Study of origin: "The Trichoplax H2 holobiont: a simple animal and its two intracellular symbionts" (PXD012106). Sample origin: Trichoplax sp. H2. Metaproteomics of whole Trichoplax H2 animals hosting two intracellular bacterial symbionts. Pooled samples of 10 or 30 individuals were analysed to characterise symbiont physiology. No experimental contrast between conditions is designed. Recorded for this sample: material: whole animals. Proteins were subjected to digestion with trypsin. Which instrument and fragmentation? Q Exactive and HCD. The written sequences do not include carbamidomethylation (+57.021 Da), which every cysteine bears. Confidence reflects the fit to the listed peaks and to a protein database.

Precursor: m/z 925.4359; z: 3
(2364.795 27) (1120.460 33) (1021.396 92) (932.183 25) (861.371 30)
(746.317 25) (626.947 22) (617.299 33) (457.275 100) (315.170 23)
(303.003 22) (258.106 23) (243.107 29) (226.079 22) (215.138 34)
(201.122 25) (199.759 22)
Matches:
1) TIPLGPGQFQMINQEVCDECPNVK [fairly confident, 90%]
Modifications: only the fixed ones
Mass error: -0.5 ppm
Backbone bonds with an ion: 7 of 23
Fragment assignments: 215.138 b(2), 243.107 int. NQ, 258.106 int. QE, 457.275 y(4), 617.299 y(5), 746.317 y(12)^2, 861.371 y(7), 1021.396 y(8), 1120.460 y(9)